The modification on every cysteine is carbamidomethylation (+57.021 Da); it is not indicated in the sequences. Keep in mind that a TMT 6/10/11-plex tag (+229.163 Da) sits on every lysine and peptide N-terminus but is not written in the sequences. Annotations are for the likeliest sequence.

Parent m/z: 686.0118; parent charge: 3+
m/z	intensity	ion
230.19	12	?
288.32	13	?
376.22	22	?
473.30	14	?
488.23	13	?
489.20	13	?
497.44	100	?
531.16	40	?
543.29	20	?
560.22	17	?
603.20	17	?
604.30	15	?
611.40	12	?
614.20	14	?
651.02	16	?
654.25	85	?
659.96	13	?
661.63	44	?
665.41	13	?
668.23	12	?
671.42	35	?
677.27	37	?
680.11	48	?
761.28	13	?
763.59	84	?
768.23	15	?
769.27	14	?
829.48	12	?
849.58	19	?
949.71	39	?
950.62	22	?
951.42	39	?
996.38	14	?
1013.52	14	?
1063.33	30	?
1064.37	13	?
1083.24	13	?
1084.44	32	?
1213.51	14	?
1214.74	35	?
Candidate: not identified
Measured neutral mass: 2055.014 Da

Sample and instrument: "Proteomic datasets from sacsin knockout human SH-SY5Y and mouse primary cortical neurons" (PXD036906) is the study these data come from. This one is from Mus musculus. The peptides come from proteins digested with trypsin. The fragments were produced by CID. Fragment m/z values are accurate only to about 0.5.